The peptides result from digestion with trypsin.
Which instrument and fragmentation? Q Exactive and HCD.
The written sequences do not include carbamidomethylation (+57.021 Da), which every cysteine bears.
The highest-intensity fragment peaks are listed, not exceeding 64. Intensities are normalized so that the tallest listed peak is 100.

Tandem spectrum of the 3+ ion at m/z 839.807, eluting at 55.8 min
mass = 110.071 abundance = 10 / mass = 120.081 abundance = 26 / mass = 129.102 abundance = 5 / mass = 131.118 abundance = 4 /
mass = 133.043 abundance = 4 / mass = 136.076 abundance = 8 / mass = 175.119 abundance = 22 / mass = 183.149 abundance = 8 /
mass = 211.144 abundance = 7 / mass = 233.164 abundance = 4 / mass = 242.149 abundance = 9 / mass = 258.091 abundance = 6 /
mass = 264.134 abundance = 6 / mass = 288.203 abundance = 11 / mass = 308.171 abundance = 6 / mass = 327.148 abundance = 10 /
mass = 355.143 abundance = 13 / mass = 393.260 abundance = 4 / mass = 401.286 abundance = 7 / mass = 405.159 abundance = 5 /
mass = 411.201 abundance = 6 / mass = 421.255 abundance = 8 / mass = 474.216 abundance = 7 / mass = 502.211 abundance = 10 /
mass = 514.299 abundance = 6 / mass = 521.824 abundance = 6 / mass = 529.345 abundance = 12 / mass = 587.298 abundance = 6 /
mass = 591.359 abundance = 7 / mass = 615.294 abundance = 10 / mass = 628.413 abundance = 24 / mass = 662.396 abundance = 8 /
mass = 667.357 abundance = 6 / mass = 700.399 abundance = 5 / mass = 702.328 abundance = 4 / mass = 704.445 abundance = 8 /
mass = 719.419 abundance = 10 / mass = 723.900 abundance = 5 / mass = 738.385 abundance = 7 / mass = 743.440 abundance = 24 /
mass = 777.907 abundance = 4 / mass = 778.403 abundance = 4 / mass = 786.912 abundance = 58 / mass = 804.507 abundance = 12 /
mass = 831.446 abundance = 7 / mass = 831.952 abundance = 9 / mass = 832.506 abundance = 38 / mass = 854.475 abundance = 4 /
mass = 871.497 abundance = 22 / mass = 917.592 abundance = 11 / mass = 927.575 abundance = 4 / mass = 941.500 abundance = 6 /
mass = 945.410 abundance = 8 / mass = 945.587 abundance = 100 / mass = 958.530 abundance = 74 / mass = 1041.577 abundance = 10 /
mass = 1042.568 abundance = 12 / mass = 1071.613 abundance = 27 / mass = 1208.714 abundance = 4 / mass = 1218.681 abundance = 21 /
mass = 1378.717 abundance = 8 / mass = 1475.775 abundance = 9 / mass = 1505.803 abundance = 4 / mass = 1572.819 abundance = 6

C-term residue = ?
Arginine, i.e. R.

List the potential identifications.
* LQLGIHGLIPPCFLSQDVQLLR (confidence 0.99)

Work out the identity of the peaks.
945.587 [b9], 958.530 [y8], 786.912 [y13++], 832.506 [b8], 1071.613 [y9], 120.081 [imm. F], 743.440 [y6], 628.413 [y5], 871.497 [y7], 175.119 [y1], 1218.681 [y10], 355.143 [int. PPC], 804.507 [a8], 529.345 [y4], 917.592 [a9], 288.203 [y2], 502.211 [int. PPCF], 719.419 [b7], 110.071 [imm. H], 615.294 [int. PPCFL], 1475.775 [y12], 242.149 [b2], 662.396 [b6], 1378.717 [y11], 421.255 [int. LGIH], 183.149 [int. IP-CO], 401.286 [y3], 211.144 [int. IP], 738.385 [y12++], 308.171 [int. GIH], 941.500 [y8-NH3], 1572.819 [y13], 521.824 [b10++], 258.091 [int. PC], 405.159 [int. PCF], 723.900 [b13++], 702.328 [int. PPCFLS], 778.403 [y13-NH3++], 133.043 [imm. C(cam)], 854.475 [y7-NH3], 927.575 [b9-H2O], 777.907 [y13-H2O++]

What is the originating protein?
NADP-dependent malic enzyme, mitochondrial (ME3, Q16798), residues 71 to 92.

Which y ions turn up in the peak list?
y1, y2, y3, y4, y5, y6, y7, y8, y9, y10, y11, y12 and y13.